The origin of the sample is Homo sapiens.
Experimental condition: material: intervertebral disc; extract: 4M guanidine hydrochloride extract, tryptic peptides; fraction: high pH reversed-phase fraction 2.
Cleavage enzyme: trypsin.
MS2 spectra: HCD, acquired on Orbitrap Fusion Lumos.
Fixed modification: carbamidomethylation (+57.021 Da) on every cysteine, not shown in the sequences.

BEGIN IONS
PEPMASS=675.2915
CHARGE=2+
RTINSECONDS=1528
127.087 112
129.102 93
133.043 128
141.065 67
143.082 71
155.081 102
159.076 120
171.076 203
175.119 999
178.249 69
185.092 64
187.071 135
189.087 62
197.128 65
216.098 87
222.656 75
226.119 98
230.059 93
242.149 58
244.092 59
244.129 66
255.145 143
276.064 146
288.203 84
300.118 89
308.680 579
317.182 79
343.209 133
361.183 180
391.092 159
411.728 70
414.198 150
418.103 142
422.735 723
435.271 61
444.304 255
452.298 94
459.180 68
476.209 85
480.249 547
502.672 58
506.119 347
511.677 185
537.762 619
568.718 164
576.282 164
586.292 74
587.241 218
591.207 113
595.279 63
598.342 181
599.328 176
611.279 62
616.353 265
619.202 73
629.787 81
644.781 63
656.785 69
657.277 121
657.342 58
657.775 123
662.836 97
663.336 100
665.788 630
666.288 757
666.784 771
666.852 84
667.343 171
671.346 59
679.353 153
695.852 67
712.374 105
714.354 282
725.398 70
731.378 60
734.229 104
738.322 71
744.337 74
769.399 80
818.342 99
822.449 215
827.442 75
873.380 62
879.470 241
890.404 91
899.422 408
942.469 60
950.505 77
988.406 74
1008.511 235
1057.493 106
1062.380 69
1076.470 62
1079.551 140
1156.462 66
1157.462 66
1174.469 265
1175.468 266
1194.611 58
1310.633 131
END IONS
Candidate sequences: {"CDDDIDGDRIR": "99%"}
Modified residues: only the fixed ones; Calculated mass: 1348.5677 Da; Intensity explained: 49%; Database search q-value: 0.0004; Protein match: Cartilage oligomeric matrix protein (COMP, P49747); Position in protein: 371-381; Protein's organism: Homo sapiens; Measured neutral mass: 1348.568 Da; Peptide ends: one end was not made by the enzyme; Residues whose order the peaks leave open: G7-D8
Peak labels: a1 at 133.043 | y1 at 175.119 | b2 at 276.064 | y2 at 288.203 | y5++ at 308.680 | b3 at 391.092 | y7++ at 422.735 | y3 at 444.304 | y8++ at 480.249 | b4 at 506.119 | y9++ at 537.762 | a5 at 591.207 | y10++ at 595.279 | y5-H2O at 598.342 | y5-NH3 at 599.328 | y5 at 616.353 | b5 at 619.202 | prec-H2O++ at 666.288 | prec-NH3++ at 666.784 | y6-NH3 at 714.354 | y6 at 731.378 | b6 at 734.229 | y7-NH3 at 827.442 | y8-NH3 at 942.469 | y9-NH3 at 1057.493 | b9 at 1062.380 | b10-H2O at 1157.462 | b10 at 1175.468